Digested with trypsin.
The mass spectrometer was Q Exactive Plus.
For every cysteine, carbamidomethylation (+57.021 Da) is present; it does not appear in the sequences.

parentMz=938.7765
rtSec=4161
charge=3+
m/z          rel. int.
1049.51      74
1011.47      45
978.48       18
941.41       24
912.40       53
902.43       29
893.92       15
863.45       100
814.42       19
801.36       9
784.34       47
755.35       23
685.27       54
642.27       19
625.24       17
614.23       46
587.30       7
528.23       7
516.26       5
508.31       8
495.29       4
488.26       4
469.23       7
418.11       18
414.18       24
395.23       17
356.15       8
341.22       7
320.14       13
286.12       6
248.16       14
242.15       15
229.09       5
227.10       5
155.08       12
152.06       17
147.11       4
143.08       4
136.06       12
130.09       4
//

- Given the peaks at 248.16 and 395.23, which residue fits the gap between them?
  It works out to 147.07, which fits phenylalanine (F) (residue mass 147.07).

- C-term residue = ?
  The residue is lysine (K).

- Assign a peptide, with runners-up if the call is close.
  [+42.0106]-AHS[+79.9663]PVAVQVPGMQNNIADPEELFTK (very strong, 99%)

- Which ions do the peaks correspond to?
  {"y7": 863.45, "y9": 1049.51, "b6": 685.27, "b8": 912.40, "b7": 784.34, "b5": 614.23, "b9": 1011.47, "y16²⁺": 902.43, "int(PGMQ)": 414.18, "b8-H3PO4": 814.42, "b3": 418.11, "y8": 978.48, "y3": 395.23, "y16-NH3²⁺": 893.92, "y2": 248.16, "b3-H3PO4": 320.14, "int(PG)": 155.08, "int(PEE)": 356.15, "y4": 508.31, "int(PGM)": 286.12, "b5-H3PO4": 516.26, "int(PE)": 227.10, "int(NN)": 229.09, "int(PVAVQ)": 495.29, "y1-NH3": 130.09, "y1": 147.11}

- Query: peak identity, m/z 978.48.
  m/z 978.48: y8, the last 8 residues (DPEELFTK), charge 1+.